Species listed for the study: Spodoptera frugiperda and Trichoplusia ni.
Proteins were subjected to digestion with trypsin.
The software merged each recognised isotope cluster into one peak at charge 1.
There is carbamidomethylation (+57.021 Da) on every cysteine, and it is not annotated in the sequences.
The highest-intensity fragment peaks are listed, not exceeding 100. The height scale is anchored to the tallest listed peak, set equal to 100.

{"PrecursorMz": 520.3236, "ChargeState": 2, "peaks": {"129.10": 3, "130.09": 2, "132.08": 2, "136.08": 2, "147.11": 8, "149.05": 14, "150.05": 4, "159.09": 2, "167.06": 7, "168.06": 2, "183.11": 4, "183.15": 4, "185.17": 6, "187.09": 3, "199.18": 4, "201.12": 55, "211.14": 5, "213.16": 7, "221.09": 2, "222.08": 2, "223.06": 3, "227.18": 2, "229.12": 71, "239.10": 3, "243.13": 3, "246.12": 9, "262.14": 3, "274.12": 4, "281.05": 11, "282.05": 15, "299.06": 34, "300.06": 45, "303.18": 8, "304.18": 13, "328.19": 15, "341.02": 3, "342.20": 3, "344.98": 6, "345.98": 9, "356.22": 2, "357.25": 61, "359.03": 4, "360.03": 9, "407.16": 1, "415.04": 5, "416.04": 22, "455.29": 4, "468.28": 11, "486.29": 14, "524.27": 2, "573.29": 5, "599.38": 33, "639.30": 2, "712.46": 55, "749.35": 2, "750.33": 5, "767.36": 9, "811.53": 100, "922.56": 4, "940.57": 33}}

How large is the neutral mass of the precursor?
1038.633 Da. Working: subtract the proton mass 1.00728 from the m/z, then multiply by 2.

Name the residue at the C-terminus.
Lysine (K)

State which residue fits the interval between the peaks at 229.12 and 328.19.
A gap of 99.07 fits valine (V), residue mass 99.07.

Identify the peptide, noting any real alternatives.
VEVLLEPIK
Certainty: 99%

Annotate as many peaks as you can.
811.53 is y7 | 229.12 is b2 | 357.25 is y3 | 201.12 is a2 | 712.46 is y6 | 599.38 is y5 | 940.57 is y8 | 328.19 is b3 | 486.29 is y4 | 468.28 is y4-H2O | 147.11 is y1 | 213.16 is VL internal | 185.17 is VL-CO internal | 211.14 is PI internal | 455.29 is EVLL internal | 183.15 is PI-CO internal | 922.56 is y8-H2O | 199.18 is LL-CO internal | 129.10 is y1-H2O | 342.20 is EVL internal | 243.13 is LE internal | 356.22 is LLE internal | 130.09 is y1-NH3 | 227.18 is LL internal